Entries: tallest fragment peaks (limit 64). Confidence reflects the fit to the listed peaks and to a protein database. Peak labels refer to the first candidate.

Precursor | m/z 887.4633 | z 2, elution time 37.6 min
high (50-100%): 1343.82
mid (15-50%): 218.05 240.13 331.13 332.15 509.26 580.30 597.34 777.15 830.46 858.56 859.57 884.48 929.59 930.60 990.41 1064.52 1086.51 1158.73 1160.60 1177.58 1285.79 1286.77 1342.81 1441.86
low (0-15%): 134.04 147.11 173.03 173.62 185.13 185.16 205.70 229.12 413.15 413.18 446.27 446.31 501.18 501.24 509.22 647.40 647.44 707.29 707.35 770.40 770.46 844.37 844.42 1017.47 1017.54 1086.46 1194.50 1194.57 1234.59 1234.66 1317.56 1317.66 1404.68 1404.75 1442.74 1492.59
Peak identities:
147.11 y1 +K
1064.52 y8
1177.58 y9 +I
185.13 b2 +AI
597.34 b6
770.40 y6-H2O
580.30 b6-NH3
Proposed peptide: AIANNLIEFFEHEVK
Match probability: 90%
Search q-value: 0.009

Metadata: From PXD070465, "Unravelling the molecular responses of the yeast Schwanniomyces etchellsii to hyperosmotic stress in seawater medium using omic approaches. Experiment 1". Sample details: organism: Schwanniomyces etchellsii; strain: CECT 11406; material: yeast cells. The protein sample was treated with trypsin for digestion. These spectra were measured on TripleTOF 6600+.